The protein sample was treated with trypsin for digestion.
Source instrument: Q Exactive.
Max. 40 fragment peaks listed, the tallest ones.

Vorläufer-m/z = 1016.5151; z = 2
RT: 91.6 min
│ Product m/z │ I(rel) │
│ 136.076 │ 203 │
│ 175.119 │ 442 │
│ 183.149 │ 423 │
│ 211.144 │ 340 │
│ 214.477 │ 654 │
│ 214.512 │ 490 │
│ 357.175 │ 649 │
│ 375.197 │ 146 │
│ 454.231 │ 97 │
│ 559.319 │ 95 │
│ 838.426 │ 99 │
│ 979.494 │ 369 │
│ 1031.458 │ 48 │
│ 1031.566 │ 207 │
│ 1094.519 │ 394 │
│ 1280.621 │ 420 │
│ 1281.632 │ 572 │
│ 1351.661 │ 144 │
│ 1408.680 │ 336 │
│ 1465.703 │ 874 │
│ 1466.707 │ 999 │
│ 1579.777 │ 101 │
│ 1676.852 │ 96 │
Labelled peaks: 175.119 y1 +R, 1280.621 y11, 1351.661 y12 +A, 1408.680 y13 +G, 1465.703 y14 +G, 838.426 y16^2+ +PL, 357.175 b4, 454.231 b5 +P, 136.076 immonium Y, 1281.632 y11 isotope, 1466.707 y14 isotope
ID: IGADPLGGASIDYWAAIGER (90%)
Modified residues: none
Matched intensity: 59%
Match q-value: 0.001
Residues the ladder does not order: I1-D4, S10-E19